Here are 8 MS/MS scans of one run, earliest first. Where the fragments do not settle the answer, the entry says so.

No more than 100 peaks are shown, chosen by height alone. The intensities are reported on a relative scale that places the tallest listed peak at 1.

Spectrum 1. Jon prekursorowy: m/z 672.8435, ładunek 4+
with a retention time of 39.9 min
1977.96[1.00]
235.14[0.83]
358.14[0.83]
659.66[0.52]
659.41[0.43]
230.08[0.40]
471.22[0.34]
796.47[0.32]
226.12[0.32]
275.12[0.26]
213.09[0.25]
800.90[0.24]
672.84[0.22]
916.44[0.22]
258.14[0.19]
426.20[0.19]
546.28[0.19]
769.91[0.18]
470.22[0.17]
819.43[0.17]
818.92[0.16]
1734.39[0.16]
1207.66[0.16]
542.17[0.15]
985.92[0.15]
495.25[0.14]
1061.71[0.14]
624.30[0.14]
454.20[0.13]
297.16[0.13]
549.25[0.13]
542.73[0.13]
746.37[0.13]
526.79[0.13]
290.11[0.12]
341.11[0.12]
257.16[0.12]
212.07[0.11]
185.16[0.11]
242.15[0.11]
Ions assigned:
y6	659.41
y7 +H	796.47
y10 +HHH	1207.66
y17+++	659.66
b2 +DN	230.08
b3 +Q	358.14
b4 +L	471.22
y2-H2O	257.16
y2-NH3	258.14
y9-H2O++	526.79
b2-H2O	212.07
b3-NH3	341.11
b4-NH3	454.20
precursor++++	672.84
int(PD)	213.09
int(QL)	242.15
int(HH)	275.12
int(KPDE)	470.22
Match: DNQLLKPDEPGHHHHHHGTLLQK
Match confidence: probable

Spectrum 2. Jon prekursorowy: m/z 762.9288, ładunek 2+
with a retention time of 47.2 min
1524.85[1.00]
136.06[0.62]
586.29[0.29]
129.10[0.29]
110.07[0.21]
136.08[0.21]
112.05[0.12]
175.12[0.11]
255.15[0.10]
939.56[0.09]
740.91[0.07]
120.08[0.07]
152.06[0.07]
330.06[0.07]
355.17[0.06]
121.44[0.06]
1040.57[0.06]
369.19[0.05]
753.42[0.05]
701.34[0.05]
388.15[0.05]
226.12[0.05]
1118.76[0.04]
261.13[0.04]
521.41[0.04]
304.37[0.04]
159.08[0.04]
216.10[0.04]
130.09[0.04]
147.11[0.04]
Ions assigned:
y1 +R	175.12
y5	586.29
y9	1040.57
b2 +TN	216.10
b8	939.56
y2-NH3	255.15
y3-NH3	369.19
b3-NH3	355.17
precursor	1524.85
Match: TNRLIIIDEANPR
Match confidence: probable

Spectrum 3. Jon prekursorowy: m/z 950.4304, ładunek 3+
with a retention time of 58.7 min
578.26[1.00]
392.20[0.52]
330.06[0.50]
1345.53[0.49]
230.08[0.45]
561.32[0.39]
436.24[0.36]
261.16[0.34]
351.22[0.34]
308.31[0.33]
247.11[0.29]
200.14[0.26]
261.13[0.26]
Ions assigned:
y2 +NK	261.16
y3 +M	392.20
y4++ +E	261.13
y5 +G	578.26
b2 +DN	230.08
int(M[Oxidation]V)	247.11
int(PVHQV)	561.32
Match: DNDNEVPVHQVSYTNLAEM[Oxidation]VGEMNK
Match confidence: uncertain

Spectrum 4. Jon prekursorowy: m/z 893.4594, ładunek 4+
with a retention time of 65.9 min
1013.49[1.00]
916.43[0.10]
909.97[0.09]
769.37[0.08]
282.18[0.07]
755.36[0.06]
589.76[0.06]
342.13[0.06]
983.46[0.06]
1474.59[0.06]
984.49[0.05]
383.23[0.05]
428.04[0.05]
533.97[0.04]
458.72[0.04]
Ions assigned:
y13++	769.37
y16++ +PAI	909.97
b7	755.36
b9 +LD	983.46
Match: DKPEDAVLDVQGIATVTPAIVQAC[Carbamidomethyl]TQDKQANFK
Match confidence: uncertain

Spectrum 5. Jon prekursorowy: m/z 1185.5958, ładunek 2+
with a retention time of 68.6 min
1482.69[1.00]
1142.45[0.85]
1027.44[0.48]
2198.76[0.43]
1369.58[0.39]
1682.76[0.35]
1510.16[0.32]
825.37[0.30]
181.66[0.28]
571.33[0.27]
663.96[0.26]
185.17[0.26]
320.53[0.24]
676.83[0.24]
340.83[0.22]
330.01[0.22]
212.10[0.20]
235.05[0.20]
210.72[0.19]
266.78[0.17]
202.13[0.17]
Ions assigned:
y6	825.37
y8 +SD	1027.44
y9 +D	1142.45
y11 +NL	1369.58
y12 +L	1482.69
y14 +TV	1682.76
b6-H2O	571.33
a2	185.17
Match: VIFGATVTVLNLDSDEEQTYR
Match confidence: probable

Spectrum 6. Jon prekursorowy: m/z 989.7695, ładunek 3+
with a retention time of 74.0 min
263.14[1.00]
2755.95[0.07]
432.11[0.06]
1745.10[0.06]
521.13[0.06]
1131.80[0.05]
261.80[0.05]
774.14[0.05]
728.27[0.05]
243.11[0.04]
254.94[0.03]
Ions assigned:
y2 +PF	263.14
b2 +NQ	243.11
Match: NQGNSFNDDPFANDGKPIDISDDDLPF
Match confidence: uncertain

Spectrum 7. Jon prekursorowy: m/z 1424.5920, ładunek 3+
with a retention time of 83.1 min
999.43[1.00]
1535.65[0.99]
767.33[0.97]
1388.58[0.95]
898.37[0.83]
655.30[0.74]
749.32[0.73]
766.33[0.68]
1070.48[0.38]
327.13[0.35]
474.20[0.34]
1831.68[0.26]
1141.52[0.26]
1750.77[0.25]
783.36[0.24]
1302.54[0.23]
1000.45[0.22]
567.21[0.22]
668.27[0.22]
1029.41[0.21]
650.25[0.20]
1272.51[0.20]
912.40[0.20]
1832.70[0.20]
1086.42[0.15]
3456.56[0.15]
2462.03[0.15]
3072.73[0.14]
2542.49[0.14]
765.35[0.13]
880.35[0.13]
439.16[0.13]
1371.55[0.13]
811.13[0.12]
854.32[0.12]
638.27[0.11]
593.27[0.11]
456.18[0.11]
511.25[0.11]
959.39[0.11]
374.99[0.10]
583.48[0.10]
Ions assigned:
y4	511.25
y6 +GS	655.30
y7 +Q	783.36
y8 +E	912.40
y9 +S	999.43
y10 +A	1070.48
y11 +A	1141.52
y13 +SC[Carbamidomethyl]	1388.58
y14 +F	1535.65
b4	439.16
b5 +Q	567.21
b6 +T	668.27
b7 +V	767.33
b8 +M	898.37
b9 +M	1029.41
b10 +G	1086.42
b11 +W	1272.51
b17	1831.68
y6-NH3	638.27
y7-H2O	765.35
y7-NH3	766.33
y13-NH3	1371.55
b6-H2O	650.25
b7-H2O	749.32
b8-H2O	880.35
int(PDN)	327.13
int(PDNF)	474.20
Match: DGEHQTVMMGWTGDNGDPDNFFATLFSC[Carbamidomethyl]AASEQGSNYSK
Match confidence: probable

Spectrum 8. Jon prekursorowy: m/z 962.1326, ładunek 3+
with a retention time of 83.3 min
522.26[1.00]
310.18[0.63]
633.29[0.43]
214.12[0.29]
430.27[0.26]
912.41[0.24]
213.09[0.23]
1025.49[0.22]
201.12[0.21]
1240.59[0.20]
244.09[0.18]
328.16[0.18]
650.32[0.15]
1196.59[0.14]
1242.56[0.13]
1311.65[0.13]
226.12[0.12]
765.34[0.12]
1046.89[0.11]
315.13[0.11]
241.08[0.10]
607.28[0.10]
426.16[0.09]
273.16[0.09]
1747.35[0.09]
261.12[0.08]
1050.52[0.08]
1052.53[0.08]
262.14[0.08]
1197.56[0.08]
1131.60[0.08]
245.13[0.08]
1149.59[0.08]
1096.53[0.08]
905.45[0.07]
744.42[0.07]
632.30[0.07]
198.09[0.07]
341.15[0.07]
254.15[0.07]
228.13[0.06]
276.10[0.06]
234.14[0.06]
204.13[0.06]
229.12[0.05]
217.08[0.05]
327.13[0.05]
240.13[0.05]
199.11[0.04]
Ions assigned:
y2 +YK	310.18
y4 +PD	522.26
y5 +Q	650.32
y6 +D	765.34
y7 +F	912.41
y8 +I	1025.49
y9 +A	1096.53
y11 +GS	1240.59
b2 +VN	214.12
b3 +N	328.16
b13	1196.59
y5-H2O	632.30
y5-NH3	633.29
int(PD)	213.09
int(QP)	226.12
int(NI)	228.13
int(DQ)	244.09
int(AGAD)	315.13
int(DQP)	341.15
Match: VNNIGEIAAAGADMFVAGSAIFDQPDYK
Match confidence: probable

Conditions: The sample: organism: Bacillus sp. The sample was digested using trypsin.